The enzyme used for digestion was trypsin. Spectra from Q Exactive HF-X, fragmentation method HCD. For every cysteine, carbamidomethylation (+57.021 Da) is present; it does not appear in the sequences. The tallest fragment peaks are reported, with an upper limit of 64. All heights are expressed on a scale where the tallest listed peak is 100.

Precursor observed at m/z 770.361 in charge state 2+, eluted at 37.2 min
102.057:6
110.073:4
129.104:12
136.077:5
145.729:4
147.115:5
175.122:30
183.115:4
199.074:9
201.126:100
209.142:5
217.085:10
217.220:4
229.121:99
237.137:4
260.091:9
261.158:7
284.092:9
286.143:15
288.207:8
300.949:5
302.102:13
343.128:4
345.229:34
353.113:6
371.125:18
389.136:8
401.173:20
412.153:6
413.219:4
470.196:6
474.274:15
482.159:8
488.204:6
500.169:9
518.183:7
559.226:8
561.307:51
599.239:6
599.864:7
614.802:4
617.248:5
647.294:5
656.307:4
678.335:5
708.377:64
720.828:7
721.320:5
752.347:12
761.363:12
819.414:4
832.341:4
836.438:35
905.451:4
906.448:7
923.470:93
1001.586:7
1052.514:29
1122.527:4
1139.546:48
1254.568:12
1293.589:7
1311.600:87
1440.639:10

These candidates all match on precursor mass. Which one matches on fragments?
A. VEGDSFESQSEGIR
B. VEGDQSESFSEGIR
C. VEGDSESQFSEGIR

Answer C: VEGDSESQFSEGIR.

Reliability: 0.99
Ion assignments:
- imm E, 102.06
- y1, 175.12
- int SE-18, 199.07
- a2, 201.13
- int SE, 217.09
- b2, 229.12
- int GDS, 260.09
- int EGD-18, 284.09
- b3, 286.14
- y2, 288.21
- int EGD, 302.10
- y3, 345.23
- int EGDS, 389.14
- b4, 401.17
- b5-18, 470.20
- y4, 474.27
- b5, 488.20
- y5, 561.31
- b6-18, 599.24
- b6, 617.25
- y12-18(2+), 647.29
- y12(2+), 656.31
- y6, 708.38
- y13(2+), 720.83
- y7-17, 819.41
- b8, 832.34
- y7, 836.44
- y8-18, 905.45
- y8-17, 906.45
- y8, 923.47
- y9, 1052.51
- y10-17, 1122.53
- y10, 1139.55
- y11, 1254.57
- y12-18, 1293.59
- y12, 1311.60
- y13, 1440.64